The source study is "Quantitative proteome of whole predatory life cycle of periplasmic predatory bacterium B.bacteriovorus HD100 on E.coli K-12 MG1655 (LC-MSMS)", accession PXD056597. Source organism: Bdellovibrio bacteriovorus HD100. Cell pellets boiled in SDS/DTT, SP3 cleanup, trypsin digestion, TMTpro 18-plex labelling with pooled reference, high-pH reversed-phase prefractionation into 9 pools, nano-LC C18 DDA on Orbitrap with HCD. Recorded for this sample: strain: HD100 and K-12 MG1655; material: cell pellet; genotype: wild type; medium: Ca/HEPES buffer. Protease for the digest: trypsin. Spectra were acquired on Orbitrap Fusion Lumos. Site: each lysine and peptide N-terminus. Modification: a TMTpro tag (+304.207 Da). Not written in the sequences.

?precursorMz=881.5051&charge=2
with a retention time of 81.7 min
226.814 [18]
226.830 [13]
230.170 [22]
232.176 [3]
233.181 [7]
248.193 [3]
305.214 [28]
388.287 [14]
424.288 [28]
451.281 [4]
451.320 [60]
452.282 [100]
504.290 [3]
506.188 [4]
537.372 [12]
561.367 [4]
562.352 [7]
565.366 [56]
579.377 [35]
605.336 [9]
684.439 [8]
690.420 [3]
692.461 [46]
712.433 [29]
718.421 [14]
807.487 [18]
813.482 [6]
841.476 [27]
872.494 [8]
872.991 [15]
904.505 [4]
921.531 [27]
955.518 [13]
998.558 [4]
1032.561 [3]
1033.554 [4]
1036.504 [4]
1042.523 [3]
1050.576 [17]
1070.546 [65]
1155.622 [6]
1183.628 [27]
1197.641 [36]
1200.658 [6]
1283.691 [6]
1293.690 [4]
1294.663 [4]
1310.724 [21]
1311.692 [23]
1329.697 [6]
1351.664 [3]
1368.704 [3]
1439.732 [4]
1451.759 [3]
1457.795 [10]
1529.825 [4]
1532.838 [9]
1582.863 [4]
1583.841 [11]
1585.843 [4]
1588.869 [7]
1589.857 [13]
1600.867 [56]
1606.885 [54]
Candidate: FIFENDLQK [high]
Elemental formula: C70[13C]14H130N14[15N]4O22
Calculated mass: 1760.9958 Da
Precursor mass error: -0.1 ppm
Explained intensity: 69%
Backbone bonds with an ion: 8 of 8
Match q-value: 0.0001
From protein: Uncharacterized protein (Bd3296, Q6MI73)
Protein's organism: Bdellovibrio bacteriovorus
Neutral mass: 1760.996 Da
Assignments:
- y1, 451.32
- y2, 579.38
- y3, 692.46
- y4, 807.49
- y5, 921.53
- y6, 1050.58
- y7, 1197.64
- y8, 1310.72
- b1, 452.28
- b2, 565.37
- b3, 712.43
- b4, 841.48
- b5, 955.52
- b6, 1070.55
- b7, 1183.63
- b8, 1311.69
- y2-H2O, 561.37
- y2-NH3, 562.35
- y5-NH3, 904.51
- y6-H2O, 1032.56
- y6-NH3, 1033.55
- b8-NH3, 1294.66
- a1, 424.29
- a2, 537.37
- a3, 684.44
- a4, 813.48
- a8, 1283.69
- prec-H2O++, 872.49
- prec-NH3++, 872.99
- int. FEND, 506.19
- whole tag, 305.21